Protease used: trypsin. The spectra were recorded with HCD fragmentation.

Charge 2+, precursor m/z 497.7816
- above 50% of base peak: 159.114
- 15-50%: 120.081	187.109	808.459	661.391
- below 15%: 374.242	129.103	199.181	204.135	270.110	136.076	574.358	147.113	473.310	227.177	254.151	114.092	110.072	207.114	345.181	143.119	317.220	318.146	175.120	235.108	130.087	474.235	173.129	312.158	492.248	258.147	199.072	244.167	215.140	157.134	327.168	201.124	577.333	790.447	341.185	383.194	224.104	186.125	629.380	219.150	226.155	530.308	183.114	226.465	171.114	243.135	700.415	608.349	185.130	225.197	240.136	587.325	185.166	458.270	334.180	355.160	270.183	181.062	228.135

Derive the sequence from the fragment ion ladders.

Precursor: m/z 497.7816; charge: 2+; neutral mass: 993.549 Da.

The y series goes from the C-terminus, and its starting value is water plus a proton (19.018):
y1 147.113: +128.095 = K
y2 204.135: +57.022 = G
y3 317.220: +113.085 = L/I
y4 374.242: +57.022 = G
y5 473.310: +99.068 = V
y6 574.358: +101.048 = T
y7 661.391: +87.033 = S
y8 808.459: +147.068 = F
Step from the last y ion to MH+: 186.10 = possibly W, or S + V

b ions read from the N-terminal end; the starting point is a proton (1.007):
b2 187.109: +186.102 = possibly S + V
b3 334.180: +147.071 = F

So far the sequence reads <186.102>FSTVGLGK, with masses in place of the unread parts. L = Leu or Ile.

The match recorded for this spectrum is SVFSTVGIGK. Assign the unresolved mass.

186.102 = SV (calculated 186.100)
The peptide's calculated mass is 993.549 Da.

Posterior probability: 99%
Fragment annotation:
- y1, 147.11
- y2, 204.14
- y3, 317.22
- y4, 374.24
- y5, 473.31
- y6, 574.36
- y7, 661.39
- y8, 808.46
- b2, 187.11
- b3, 334.18
- y1-H2O, 129.10
- y1-NH3, 130.09
- y2-H2O, 186.13
- y8-H2O, 790.45
- a2, 159.11
- internal-GI-CO, 143.12
- internal-GI, 171.11
- internal-TV-CO, 173.13
- internal-TV-H2O, 183.11
- internal-TV, 201.12
- internal-FS-CO, 207.11
- internal-GIG, 228.14
- internal-FS, 235.11
- internal-TVG-H2O, 240.14
- internal-TVG, 258.15
- internal-VGI, 270.18
- internal-STVG, 345.18
- imm F, 120.08